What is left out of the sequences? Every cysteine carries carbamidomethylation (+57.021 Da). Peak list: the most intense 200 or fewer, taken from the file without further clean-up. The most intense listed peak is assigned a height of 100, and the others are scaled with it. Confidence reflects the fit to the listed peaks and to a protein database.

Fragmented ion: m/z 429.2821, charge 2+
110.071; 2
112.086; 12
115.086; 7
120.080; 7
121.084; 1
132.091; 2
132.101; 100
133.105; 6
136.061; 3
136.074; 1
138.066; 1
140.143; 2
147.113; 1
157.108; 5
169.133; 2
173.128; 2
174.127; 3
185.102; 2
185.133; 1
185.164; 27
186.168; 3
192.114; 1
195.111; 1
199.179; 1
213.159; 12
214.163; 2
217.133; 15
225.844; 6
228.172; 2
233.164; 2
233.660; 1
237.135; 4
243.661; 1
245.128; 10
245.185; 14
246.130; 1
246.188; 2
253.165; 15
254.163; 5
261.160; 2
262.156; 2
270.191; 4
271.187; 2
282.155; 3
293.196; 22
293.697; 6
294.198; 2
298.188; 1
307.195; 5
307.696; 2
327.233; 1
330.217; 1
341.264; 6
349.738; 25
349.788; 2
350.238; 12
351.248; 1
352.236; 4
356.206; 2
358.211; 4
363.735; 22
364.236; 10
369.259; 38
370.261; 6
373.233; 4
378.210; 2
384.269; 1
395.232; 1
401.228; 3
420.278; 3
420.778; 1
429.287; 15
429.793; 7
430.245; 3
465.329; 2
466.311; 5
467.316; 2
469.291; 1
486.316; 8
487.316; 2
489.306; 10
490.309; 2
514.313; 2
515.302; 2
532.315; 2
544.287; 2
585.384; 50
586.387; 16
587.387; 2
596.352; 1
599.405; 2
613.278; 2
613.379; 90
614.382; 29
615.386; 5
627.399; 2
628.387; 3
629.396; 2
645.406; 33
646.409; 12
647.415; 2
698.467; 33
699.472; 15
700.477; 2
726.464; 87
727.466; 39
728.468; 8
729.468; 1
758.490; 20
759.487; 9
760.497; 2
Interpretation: VLRPFLL, firm
Formula: C43H72N10O8 | Theoretical neutral mass: 856.5535 Da | Precursor mass error: -4.4 ppm | Explained intensity: 79% | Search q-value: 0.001 | Residues the ladder does not order: none
Peak annotations: y1 (132.101), y2 (245.185), y4 (489.306), y5 (645.406), y6 (758.490), b2 (213.159), b3 (369.259), b4 (466.311), b4^2+ (233.660), b5 (613.379), b5^2+ (307.195), b6 (726.464), b6^2+ (363.735), b3-18 (351.248), b3-17 (352.236), b5-17 (596.352), b5-18^2+ (298.188), a2 (185.164), a3 (341.264), a5 (585.384), a6 (698.467), precursor-18^2+ (420.278), internal PF-28 (217.133), internal FL-28 (233.164), internal PF (245.128), internal RP (254.163), internal FL (261.160), internal LR (270.191), internal PFL (358.211), internal RPF (401.228), internal LRPF (514.313), immonium R-17 (112.086), immonium F (120.080), immonium F iso1 (121.084), y1 iso1 (133.105), a2 iso1 (186.168), b2 iso1 (214.163), internal PF iso1 (246.130), y2 iso1 (246.188), b5^2+ iso1 (307.696), b6^2+ iso1 (364.236), b3 iso1 (370.261), precursor-18^2+ iso1 (420.778), b4 iso1 (467.316), y4 iso1 (490.309), a5 iso1 (586.387), a5 iso2 (587.387), b5 iso1 (614.382), b5 iso2 (615.386), y5 iso1 (646.409), y5 iso2 (647.415), a6 iso1 (699.472), a6 iso2 (700.477), b6 iso1 (727.466), b6 iso2 (728.468), b6 iso3 (729.468), y6 iso1 (759.487), y6 iso2 (760.497)

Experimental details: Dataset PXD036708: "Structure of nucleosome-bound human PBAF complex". The origin of the sample is Homo sapiens. Cleaved with trypsin. Precursors were fragmented using HCD; instrument: Q Exactive.